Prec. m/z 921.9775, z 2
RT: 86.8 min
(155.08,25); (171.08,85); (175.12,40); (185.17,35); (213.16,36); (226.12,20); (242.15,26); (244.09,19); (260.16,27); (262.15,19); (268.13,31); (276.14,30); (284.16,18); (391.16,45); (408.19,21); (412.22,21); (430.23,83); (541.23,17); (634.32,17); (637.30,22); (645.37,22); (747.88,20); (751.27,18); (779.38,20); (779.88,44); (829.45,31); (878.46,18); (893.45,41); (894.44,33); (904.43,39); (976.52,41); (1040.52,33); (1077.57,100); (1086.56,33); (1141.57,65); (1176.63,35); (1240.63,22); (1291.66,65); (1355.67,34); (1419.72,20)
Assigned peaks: 175.12 -> y1 +R, 262.15 -> y2 +S, 645.37 -> y6, 893.45 -> y8 +TM(ox), 1040.52 -> y9 +F, 1141.57 -> y10 +T, 1240.63 -> y11 +V, 1355.67 -> y12 +D, 213.16 -> b2 +VL, 829.45 -> y8-CH4SO, 976.52 -> y9-CH4SO, 1077.57 -> y10-CH4SO, 1176.63 -> y11-CH4SO, 1291.66 -> y12-CH4SO, 1419.72 -> y13-CH4SO, 185.17 -> a2, 391.16 -> int FQD
Top candidate: VLFQDVTFTM(ox)GQVVSR
Confidence in the match: 99%
Other possibilities: none found
Mods: oxidation on M10 | Formula: C82H131N21O25S | Bond coverage: 9 of 15 | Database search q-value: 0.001 | Precursor neutral mass: 1841.940 Da | Peptide ends: one end was not made by the enzyme

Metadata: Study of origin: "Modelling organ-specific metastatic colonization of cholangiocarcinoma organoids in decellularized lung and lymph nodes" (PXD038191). The sample is from Homo sapiens. Recorded for this sample: material: decellularized lung tissue. Enzyme: trypsin. The instrument in this experiment was Orbitrap Fusion Lumos; ions were fragmented by HCD.